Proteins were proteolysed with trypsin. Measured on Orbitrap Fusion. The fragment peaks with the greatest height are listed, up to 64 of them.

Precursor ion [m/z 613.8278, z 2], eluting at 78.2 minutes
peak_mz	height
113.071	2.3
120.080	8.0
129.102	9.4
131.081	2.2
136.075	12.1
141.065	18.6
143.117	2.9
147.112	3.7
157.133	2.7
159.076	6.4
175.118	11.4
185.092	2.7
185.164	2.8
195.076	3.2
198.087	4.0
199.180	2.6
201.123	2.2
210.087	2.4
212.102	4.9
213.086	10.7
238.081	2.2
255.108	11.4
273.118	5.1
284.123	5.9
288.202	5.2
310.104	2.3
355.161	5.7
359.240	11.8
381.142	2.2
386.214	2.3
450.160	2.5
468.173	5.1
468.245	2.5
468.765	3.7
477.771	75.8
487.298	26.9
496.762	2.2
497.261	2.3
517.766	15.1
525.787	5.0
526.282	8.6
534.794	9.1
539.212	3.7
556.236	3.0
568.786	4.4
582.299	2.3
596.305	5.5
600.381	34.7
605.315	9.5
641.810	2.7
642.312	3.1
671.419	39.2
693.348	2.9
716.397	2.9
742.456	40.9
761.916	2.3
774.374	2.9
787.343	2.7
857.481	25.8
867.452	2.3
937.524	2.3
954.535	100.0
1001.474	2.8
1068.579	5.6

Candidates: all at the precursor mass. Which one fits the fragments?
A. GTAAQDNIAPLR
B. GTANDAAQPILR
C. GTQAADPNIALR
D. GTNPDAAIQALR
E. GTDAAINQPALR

(D)
Matched b and y ions: 5 for A, 5 for B, 6 for C, 15 for D and 6 for E.

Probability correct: 99%
Matched peaks:
175.118,y1
288.202,y2
359.240,y3
487.298,y4
600.381,y5
671.419,y6
742.456,y7
857.481,y8
954.535,y9
477.771,y9++
1068.579,y10
534.794,y10++
159.076,b2
273.118,b3
556.236,b6
468.765,y9-H2O++
525.787,y10-H2O++
526.282,y10-NH3++
141.065,b2-H2O
255.108,b3-H2O
468.173,b5-NH3
539.212,b6-NH3
131.081,a2
605.315,precursor-NH3++
185.092,PD-CO internal
212.102,NP internal
213.086,PD internal
284.123,PDA internal
355.161,PDAA internal
468.245,PDAAI internal
596.305,PDAAIQ internal